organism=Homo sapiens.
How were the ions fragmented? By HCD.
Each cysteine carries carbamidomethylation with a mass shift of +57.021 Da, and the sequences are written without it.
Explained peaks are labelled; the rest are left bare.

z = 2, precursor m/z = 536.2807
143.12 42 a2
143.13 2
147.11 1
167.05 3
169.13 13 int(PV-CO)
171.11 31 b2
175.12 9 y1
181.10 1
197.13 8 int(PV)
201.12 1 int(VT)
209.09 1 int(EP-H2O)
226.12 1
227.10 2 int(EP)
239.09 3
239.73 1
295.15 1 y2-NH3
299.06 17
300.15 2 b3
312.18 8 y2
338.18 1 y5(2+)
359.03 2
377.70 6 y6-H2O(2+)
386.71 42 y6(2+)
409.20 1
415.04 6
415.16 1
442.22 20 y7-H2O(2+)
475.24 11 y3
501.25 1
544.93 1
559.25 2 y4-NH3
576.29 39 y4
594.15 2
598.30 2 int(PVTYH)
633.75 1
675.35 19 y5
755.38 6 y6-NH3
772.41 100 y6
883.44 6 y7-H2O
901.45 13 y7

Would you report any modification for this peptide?
No.

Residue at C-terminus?
Arginine, written R.

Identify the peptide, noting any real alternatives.
1. GLEPVTYHR (0.99)

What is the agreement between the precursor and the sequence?
Against the calculated m/z of 536.2827, the error is -3.8 ppm.

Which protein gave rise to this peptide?
Rho-related GTP-binding protein RhoD (RHOD, O00212), residues 147 to 155.

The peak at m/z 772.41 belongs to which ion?
The peak at m/z 772.41 belongs to y6, i.e. the last 6 residues (PVTYHR), charge 1+.

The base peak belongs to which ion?
Peak m/z 772.41 -> y6: the last 6 residues (PVTYHR), charge 1+.